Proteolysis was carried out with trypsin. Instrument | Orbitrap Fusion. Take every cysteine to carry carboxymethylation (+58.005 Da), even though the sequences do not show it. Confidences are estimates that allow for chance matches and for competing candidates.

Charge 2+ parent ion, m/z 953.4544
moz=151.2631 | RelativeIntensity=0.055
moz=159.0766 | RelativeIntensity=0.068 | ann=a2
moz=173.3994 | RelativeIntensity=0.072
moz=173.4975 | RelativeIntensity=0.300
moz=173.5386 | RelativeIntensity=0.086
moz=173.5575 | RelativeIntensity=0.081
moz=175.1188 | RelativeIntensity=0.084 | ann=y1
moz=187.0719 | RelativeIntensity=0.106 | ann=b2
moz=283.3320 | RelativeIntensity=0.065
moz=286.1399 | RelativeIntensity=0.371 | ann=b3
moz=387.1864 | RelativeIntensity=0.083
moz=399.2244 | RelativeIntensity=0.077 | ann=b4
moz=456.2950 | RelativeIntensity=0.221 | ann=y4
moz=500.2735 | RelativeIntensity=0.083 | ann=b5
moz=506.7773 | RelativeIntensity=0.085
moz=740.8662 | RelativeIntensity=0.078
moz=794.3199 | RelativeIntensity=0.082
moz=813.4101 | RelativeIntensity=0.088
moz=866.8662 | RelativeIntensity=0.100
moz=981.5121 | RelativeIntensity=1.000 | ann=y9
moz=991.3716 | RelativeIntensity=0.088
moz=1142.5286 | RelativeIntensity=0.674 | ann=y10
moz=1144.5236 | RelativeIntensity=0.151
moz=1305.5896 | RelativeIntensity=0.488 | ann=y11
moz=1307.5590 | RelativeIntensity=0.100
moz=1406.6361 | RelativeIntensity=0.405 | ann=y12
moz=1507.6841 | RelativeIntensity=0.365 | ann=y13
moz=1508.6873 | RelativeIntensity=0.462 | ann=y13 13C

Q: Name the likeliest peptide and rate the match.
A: GEVITTYCPANNEPIAR
Reliability: near certain